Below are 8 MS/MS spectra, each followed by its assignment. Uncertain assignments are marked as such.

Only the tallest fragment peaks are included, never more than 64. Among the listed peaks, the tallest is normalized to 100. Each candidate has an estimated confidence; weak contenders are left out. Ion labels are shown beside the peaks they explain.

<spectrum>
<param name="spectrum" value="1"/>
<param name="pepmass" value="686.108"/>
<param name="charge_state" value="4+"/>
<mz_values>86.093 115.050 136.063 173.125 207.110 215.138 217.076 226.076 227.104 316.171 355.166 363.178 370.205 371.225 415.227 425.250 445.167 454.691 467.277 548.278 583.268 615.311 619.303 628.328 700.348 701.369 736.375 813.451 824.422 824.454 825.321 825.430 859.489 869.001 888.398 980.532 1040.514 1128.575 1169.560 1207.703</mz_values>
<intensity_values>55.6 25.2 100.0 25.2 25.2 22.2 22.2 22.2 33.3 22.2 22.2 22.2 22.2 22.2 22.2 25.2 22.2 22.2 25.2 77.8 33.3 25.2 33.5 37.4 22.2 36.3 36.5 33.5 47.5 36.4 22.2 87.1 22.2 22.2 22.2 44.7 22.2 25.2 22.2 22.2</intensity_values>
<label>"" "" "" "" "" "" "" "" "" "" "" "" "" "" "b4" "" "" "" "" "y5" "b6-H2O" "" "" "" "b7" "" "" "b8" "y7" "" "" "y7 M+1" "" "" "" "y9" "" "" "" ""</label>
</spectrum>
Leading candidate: SEVVEGVIVEEGSVISM[Oxidation]GVYIGQSTR with an M+1 precursor
Confidence in the match: 60%

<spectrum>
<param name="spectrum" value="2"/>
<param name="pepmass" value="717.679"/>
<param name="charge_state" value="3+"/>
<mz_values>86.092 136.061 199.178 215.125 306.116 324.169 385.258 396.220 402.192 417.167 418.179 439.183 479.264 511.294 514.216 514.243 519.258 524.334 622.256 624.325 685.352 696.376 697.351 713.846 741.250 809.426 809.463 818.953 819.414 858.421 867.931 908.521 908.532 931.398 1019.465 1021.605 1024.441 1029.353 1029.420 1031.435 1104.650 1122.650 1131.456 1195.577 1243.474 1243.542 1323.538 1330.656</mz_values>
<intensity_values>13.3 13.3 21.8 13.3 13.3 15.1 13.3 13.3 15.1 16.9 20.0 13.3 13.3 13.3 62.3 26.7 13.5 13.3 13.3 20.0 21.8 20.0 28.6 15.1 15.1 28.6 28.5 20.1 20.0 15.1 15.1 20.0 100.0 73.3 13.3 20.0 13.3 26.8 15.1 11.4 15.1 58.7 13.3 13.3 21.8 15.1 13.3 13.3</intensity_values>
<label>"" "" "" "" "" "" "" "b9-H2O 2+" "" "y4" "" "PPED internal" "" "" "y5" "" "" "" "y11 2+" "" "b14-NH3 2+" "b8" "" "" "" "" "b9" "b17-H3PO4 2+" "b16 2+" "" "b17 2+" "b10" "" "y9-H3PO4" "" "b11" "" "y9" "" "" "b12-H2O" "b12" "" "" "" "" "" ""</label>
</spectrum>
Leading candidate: KGGPLADGIVITPS[Phospho]HNPPEDG
Confidence in the match: 90%
Molecular formula: C90H144N25O34P
Cleavages seen: 7 of 20
Specificity: one end was not made by the enzyme
Order not shown by the fragments: K1-G8, P13-N16, P18-G21

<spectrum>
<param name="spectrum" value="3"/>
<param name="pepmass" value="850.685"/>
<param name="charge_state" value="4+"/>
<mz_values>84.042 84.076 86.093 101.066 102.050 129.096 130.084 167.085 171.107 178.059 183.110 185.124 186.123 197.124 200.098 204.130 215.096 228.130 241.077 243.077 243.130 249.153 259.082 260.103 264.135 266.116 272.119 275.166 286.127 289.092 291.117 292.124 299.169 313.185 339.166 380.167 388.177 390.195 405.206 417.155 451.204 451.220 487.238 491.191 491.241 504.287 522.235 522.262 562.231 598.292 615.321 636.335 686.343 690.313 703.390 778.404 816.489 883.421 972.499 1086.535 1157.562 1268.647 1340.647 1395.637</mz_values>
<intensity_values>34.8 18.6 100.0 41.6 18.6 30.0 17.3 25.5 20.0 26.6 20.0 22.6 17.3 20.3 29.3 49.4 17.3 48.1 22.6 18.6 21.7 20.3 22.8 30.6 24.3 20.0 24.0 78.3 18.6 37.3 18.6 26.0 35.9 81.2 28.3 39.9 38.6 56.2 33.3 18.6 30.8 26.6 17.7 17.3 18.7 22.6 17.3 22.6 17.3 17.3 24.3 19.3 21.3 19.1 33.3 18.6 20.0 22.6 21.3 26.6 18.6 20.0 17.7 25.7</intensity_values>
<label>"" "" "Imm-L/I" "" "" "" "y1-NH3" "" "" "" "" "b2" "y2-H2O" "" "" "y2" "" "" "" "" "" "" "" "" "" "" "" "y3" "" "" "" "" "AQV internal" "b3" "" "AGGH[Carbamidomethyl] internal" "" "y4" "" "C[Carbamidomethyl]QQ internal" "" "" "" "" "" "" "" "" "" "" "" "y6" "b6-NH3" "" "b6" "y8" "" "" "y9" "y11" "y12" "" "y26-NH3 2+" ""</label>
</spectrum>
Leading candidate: IAQVQYLVDGLEEIGVVC[Carbamidomethyl]QQAGGH[Carbamidomethyl]AAFVDAGK
Confidence in the match: 40%

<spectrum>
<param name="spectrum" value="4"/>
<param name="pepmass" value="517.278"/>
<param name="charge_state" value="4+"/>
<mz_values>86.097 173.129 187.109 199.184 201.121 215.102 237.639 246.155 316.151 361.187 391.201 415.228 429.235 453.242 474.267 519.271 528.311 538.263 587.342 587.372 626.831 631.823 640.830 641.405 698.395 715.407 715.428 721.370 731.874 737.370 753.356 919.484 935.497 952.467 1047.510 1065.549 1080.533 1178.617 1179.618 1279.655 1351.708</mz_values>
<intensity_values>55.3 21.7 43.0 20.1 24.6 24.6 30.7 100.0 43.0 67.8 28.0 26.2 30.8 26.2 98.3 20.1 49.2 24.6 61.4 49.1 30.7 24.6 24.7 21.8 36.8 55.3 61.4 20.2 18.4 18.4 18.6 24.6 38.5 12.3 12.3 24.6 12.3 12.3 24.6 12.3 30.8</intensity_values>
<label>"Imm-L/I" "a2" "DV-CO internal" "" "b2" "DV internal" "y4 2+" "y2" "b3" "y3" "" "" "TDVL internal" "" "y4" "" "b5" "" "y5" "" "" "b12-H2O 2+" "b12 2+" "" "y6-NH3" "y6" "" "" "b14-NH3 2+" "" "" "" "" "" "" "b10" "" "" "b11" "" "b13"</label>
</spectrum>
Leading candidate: VTDVLLASHENTAQIIDAR
Confidence in the match: 99%
Molecular formula: C88H148N26O31
Cleavages seen: 11 of 18
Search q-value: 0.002
Order not shown by the fragments: V1-T2, V4-L5, L6-E10, A18-R19

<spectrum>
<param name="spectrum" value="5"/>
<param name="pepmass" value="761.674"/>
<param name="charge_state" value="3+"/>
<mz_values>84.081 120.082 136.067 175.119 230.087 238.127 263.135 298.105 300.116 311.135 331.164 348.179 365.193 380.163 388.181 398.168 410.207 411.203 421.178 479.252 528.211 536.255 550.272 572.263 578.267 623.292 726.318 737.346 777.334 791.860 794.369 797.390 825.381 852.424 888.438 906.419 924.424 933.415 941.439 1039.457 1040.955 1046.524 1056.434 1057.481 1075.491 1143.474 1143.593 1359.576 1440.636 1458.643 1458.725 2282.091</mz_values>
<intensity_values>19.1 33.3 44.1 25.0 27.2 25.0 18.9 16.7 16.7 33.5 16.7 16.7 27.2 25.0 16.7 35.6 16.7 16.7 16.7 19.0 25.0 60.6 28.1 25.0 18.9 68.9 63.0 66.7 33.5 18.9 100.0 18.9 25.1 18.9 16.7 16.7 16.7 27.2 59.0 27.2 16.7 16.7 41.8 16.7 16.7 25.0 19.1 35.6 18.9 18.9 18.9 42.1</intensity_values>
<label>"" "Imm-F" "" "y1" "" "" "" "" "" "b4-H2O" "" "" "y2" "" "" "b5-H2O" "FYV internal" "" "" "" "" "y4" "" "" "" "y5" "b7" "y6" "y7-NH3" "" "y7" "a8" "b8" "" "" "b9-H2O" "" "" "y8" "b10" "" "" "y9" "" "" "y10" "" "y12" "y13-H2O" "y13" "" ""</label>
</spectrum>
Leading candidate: EGAASFYVVDTSDFGNSGNW[Trp->Kynurenin]R
Confidence in the match: 90%
Molecular formula: C99H139N27O36
Cleavages seen: 13 of 20
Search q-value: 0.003
Order not shown by the fragments: E1-Y7, G18-N19

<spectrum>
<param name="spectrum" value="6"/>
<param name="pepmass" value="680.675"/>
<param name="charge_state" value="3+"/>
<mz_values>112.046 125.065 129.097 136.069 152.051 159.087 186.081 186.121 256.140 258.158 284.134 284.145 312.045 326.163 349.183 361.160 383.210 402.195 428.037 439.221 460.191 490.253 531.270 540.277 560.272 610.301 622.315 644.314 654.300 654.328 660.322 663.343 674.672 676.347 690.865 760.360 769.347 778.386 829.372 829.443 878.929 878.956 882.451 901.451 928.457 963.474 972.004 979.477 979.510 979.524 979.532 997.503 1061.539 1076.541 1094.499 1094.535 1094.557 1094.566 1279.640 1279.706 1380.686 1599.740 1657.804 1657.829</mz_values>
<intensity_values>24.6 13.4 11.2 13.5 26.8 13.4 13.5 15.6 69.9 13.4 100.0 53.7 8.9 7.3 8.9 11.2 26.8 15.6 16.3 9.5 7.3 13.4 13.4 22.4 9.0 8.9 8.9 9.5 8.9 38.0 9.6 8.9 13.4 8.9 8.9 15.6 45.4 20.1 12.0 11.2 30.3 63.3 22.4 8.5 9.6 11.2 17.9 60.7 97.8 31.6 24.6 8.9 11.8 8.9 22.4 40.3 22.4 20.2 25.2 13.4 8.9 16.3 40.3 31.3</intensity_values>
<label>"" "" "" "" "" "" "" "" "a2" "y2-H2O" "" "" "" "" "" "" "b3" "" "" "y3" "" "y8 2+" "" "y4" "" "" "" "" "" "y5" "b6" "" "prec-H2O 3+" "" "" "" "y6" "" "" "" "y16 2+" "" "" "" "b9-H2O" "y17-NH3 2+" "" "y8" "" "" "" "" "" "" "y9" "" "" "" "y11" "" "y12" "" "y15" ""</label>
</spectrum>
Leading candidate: PWVGGYTGKDPLDNTYTR
Confidence in the match: 99%
Molecular formula: C92H134N24O29
Cleavages seen: 10 of 17
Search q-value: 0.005
Order not shown by the fragments: P1-W2, G4-Y6, G8-K9, P11-L12, Y16-R18

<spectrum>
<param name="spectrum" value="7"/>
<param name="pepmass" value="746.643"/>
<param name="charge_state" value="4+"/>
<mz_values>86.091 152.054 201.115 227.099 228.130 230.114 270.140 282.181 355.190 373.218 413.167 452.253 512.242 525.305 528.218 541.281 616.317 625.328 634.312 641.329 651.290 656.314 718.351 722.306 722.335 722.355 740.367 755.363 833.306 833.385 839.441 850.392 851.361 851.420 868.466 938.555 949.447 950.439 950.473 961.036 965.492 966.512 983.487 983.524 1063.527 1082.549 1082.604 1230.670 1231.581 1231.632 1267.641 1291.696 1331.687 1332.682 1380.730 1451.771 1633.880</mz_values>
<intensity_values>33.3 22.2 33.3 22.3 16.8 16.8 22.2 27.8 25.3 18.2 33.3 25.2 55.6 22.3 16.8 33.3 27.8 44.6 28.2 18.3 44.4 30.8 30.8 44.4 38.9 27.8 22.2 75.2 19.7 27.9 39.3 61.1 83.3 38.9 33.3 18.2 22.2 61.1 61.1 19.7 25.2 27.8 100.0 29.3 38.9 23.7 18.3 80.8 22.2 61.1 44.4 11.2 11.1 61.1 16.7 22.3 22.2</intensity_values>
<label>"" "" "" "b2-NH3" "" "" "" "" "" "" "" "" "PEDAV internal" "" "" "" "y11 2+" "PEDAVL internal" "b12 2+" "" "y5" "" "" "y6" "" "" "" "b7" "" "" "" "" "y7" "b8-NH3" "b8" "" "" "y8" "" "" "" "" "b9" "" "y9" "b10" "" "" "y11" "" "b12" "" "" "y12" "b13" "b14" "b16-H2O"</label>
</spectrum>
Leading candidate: DKPEDAVLDVQGIATVTPAIVQ[Deamidated]AC[Carbamidomethyl]TQDK
Confidence in the match: 60%
Also possible: DKPEDAVLDVQGIATVTPAIVQAC[Carbamidomethyl]TQDK with an M+1 precursor (20%); DKPEDAVLDVQGIATVTPAIVQAC[Carbamidomethyl]TQ[Deamidated]DK (5%)

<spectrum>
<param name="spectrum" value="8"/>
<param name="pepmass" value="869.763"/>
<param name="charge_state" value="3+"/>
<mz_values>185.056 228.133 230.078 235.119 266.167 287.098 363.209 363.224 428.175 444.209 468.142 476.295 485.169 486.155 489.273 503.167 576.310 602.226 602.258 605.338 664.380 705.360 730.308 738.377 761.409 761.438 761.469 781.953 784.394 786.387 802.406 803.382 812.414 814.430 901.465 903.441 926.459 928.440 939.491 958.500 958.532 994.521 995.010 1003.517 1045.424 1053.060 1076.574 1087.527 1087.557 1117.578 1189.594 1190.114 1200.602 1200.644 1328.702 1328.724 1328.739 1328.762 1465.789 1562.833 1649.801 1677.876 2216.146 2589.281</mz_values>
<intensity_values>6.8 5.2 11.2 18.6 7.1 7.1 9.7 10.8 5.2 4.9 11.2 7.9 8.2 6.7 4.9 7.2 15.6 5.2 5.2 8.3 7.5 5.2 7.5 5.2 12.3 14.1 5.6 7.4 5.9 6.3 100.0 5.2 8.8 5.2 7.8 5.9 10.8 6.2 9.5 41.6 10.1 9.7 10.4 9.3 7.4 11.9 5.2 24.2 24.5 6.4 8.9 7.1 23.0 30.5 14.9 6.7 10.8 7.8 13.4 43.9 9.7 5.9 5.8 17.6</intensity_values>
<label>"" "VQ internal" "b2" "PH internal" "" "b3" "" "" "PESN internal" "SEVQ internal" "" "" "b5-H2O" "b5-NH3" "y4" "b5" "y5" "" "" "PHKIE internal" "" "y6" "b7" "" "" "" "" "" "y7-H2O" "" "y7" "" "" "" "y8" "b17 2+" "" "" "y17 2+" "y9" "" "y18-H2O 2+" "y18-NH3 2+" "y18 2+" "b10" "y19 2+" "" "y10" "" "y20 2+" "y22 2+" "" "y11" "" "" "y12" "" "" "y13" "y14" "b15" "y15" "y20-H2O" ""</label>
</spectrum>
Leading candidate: NN[Deamidated]GSEVQSLDPHKIEGVPESNISR
Confidence in the match: 90%
Also possible: N[Deamidated]NGSEVQSLDPHKIEGVPESNISR (10%)
Molecular formula: C108H175N33O42
Cleavages seen: 18 of 23
Order not shown by the fragments: N1-N2, S8-L9, N21-R24

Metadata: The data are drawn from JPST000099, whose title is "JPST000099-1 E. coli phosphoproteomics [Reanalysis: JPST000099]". Sample from Escherichia coli. The enzyme used for digestion was trypsin. Spectra were acquired on TripleTOF 5600.